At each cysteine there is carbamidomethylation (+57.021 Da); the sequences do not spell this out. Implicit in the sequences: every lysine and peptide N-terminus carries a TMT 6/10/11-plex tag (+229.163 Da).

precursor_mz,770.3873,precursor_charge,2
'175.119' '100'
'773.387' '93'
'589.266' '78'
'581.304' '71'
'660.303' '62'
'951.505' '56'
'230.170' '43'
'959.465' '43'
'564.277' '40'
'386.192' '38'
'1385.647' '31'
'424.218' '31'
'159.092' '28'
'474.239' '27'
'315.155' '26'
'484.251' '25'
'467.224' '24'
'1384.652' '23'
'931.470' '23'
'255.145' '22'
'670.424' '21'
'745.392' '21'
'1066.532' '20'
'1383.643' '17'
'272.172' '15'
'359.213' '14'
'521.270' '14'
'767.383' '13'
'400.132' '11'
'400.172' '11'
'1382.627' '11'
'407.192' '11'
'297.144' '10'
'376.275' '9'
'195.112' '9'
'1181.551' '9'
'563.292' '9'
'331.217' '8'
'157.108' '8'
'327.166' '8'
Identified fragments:
* 157.108 = y1-18
* 159.092 = imm W
* 175.119 = y1
* 195.112 = PP internal
* 230.170 = cleaved tag
* 331.217 = a1
* 359.213 = b1
* 407.192 = PPPD internal
* 467.224 = y4-17
* 474.239 = b2
* 484.251 = y4
* 563.292 = y5-18
* 564.277 = y5-17
* 581.304 = y5
* 589.266 = b3
* 660.303 = b4
* 745.392 = a5
* 767.383 = y6
* 773.387 = b5
* 931.470 = a6
* 951.505 = y8
* 959.465 = b6
* 1066.532 = y9
* 1181.551 = y10
Best match: EDDALWPPPDR 0.99
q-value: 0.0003; Measured neutral mass: 1538.760 Da

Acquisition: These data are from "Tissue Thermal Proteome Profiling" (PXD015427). Species of origin: Rattus norvegicus. Heated tissue or blood lysates processed with modified SP3, trypsin digestion, TMT10 labelling; shotgun LC-MS/MS on Q Exactive and Orbitrap Fusion Lumos. The digestion used trypsin. Acquired with HCD fragmentation.